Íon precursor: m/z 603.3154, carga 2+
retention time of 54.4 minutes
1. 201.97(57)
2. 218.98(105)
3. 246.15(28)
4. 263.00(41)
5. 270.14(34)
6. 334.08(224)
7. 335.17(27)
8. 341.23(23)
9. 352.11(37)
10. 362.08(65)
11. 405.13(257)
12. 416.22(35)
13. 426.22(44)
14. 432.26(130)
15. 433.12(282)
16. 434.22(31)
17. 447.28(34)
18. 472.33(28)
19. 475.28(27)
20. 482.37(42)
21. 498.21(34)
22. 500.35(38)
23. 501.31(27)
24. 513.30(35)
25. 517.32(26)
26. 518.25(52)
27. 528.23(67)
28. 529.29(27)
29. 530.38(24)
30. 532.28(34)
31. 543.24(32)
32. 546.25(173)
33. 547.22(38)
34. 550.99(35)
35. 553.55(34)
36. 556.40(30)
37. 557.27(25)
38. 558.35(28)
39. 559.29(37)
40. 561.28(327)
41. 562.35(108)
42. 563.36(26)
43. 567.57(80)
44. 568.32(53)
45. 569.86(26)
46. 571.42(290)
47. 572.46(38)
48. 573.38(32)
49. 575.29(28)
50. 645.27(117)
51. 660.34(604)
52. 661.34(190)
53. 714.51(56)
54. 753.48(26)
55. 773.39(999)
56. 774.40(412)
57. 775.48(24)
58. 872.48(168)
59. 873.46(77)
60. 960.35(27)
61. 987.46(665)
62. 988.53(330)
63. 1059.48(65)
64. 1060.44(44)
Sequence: AM[Oxidation]DVIVEWVK (confidence 99%)
Mods: oxidation on M2; Error: +0.0 ppm; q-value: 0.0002; Source protein: Peptidase M20/M25/M40 (TCDM_06069, V5BHA2); Organism: Trypanosoma cruzi; Residues whose order the peaks leave open: none
Peak annotations:
* 246.15 = y2
* 432.26 = y3
* 561.28 = y4
* 660.34 = y5
* 773.39 = y6
* 872.48 = y7
* 987.46 = y8
* 567.57 = y9++
* 218.98 = b2
* 334.08 = b3
* 433.12 = b4
* 546.25 = b5
* 645.27 = b6
* 960.35 = b8
* 1059.48 = b9
* 543.24 = y4-H2O
* 528.23 = b5-H2O
* 405.13 = a4
* 518.25 = a5
* 434.22 = b4 M+1
* 529.29 = b5-H2O M+1
* 547.22 = b5 M+1
* 562.35 = y4 M+1
* 661.34 = y5 M+1
* 873.46 = y7 M+1
* 988.53 = y8 M+1
* 1060.44 = b9 M+1

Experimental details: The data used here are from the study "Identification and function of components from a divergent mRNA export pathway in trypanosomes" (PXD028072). Sample source (organism): Trypanosoma cruzi Dm28c. The sample: strain: Dm28c; genotype: wild type. Digested with trypsin. Run on LTQ Orbitrap XL ETD. Low-resolution MS/MS; allow 0.5 m/z on fragment masses.